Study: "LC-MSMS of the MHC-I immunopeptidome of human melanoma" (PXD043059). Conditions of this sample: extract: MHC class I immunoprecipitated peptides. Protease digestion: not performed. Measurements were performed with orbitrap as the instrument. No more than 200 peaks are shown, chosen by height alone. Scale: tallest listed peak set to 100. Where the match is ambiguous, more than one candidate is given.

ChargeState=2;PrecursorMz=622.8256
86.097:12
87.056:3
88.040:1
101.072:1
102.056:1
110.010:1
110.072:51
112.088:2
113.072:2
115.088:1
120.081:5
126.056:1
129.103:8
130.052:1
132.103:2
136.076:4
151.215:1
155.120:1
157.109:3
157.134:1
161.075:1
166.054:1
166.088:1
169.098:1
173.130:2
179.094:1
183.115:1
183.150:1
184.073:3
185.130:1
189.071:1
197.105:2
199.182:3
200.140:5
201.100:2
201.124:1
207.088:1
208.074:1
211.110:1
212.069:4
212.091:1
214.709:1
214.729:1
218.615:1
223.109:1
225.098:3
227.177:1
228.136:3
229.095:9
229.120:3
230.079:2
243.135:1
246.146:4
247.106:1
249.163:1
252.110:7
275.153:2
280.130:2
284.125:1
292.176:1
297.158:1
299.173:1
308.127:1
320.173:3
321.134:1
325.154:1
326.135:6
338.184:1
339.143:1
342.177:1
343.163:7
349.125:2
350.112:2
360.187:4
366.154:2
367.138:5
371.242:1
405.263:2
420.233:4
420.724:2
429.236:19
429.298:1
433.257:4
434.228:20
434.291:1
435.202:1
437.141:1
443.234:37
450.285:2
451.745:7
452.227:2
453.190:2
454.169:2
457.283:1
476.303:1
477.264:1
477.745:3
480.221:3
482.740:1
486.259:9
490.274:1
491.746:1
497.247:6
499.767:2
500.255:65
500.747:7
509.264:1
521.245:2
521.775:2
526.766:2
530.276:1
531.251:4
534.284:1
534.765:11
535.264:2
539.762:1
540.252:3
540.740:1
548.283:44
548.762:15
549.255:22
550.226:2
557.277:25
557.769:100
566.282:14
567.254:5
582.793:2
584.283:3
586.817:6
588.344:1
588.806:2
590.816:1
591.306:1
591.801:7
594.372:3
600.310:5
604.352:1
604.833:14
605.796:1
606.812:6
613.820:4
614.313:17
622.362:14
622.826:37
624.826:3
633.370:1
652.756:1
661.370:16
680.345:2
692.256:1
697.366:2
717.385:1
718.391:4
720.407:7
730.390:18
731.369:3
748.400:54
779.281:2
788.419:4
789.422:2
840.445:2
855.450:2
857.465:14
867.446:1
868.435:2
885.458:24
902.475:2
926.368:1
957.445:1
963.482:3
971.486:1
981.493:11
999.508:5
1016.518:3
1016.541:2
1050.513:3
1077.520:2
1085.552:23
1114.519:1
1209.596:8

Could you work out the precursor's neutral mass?
Evaluating 2 × (m/z − 1.00728) gives 1243.637 Da.

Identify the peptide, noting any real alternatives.
RYLDLSHNNL - almost certain

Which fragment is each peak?
86.097 is immonium L/I | 87.056 is immonium N | 88.040 is immonium D | 110.072 is immonium H | 112.088 is immonium R-NH3 | 132.103 is y(1) | 136.076 is immonium Y | 173.130 is LS-CO internal | 183.115 is LS-H2O internal | 197.105 is SH-CO internal | 201.100 is NN-CO internal | 201.124 is LS internal | 207.088 is SH-H2O internal | 225.098 is SH internal | 228.136 is y(2)-H2O | 229.095 is NN internal | 229.120 is y(2)-NH3 | 246.146 is y(2) | 252.110 is HN internal | 292.176 is a(2) | 320.173 is b(2) | 321.134 is SHN-H2O internal | 338.184 is LSH internal | 339.143 is SHN internal | 342.177 is y(3)-H2O | 343.163 is y(3)-NH3 | 360.187 is y(3) | 366.154 is HNN internal | 405.263 is a(3) | 429.236 is LDLS internal | 433.257 is b(3) | 434.228 is b(7)-H2O²⁺ | 443.234 is b(7)²⁺ | 452.227 is LSHN internal | 480.221 is y(4)-NH3 | 491.746 is b(8)-NH3²⁺ | 497.247 is y(4) | 500.255 is b(8)²⁺ | 530.276 is b(4)-H2O | 531.251 is b(4)-NH3 | 548.283 is b(4) | 548.762 is b(9)-NH3²⁺ | 557.277 is b(9)²⁺ | 567.254 is y(5)-NH3 | 584.283 is y(5) | 613.820 is precursor-H2O²⁺ | 614.313 is precursor-NH3²⁺ | 622.826 is precursor²⁺ | 633.370 is a(5) | 661.370 is b(5) | 680.345 is y(6)-NH3 | 697.366 is y(6) | 720.407 is a(6) | 730.390 is b(6)-H2O | 731.369 is b(6)-NH3 | 748.400 is b(6) | 857.465 is a(7) | 867.446 is b(7)-H2O | 868.435 is b(7)-NH3 | 885.458 is b(7) | 981.493 is b(8)-H2O | 999.508 is b(8)

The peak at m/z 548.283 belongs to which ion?
It is b(4) at m/z 548.283: the first 4 residues (RYLD), charge 1+.

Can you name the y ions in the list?
y1, y2, y3, y4, y5 and y6.

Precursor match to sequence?
From the calculated m/z, 622.8227, an error of +4.6 ppm follows.

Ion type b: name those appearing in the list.
b2, b3, b4, b5, b6, b7, b8 and b9.